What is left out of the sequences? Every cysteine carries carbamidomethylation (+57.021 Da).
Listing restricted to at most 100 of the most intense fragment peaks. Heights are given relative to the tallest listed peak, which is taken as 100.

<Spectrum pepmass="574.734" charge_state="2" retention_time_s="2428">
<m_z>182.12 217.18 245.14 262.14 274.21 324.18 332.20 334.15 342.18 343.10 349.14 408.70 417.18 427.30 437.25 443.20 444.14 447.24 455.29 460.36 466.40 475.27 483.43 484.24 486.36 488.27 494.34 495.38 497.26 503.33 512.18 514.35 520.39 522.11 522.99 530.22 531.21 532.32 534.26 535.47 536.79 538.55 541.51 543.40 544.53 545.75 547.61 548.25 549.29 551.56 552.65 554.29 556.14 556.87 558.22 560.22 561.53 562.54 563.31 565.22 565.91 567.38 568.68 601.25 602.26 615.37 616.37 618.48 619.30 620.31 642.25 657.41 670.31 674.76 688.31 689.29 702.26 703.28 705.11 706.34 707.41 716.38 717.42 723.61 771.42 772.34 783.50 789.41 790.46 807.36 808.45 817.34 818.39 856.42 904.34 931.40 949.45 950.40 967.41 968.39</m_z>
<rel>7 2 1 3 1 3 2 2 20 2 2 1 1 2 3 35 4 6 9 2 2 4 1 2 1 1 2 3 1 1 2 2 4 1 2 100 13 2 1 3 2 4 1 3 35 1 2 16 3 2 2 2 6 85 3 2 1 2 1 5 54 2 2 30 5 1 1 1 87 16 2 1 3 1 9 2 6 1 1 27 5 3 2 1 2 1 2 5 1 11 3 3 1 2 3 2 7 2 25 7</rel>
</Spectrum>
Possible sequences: {"IMSDTASTCY": "99%"}
Formula: C46H73N11O19S2; Calculated mass: 1147.4526 Da
Matched peaks: y1 182.12; y2 342.18; y3 443.20; y4 530.22; y5 601.25; y6 702.26; y7 817.34; y8 904.34; b3 332.20; b4 447.24; b5 548.25; b6 619.30; b7 706.34; b8 807.36; b9 967.41; y2-H2O 324.18; y4-H2O 512.18; b7-H2O 688.31; b8-H2O 789.41; b9-H2O 949.45; prec-H2O(2+) 565.91; y3 iso1 444.14; y4 iso1 531.21; b5 iso1 549.29; y5 iso1 602.26; b6 iso1 620.31; b7-H2O iso1 689.29; y6 iso1 703.28; b7 iso1 707.41; b8-H2O iso1 790.46; b8 iso1 808.45; y7 iso1 818.39; b9-H2O iso1 950.40; b9 iso1 968.39

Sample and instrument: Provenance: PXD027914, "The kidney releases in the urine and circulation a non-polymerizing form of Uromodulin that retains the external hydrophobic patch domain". Sample source (organism): Homo sapiens. The protease used was trypsin. Fragmentation by CID. MS2 resolution: low (0.5 m/z tolerance).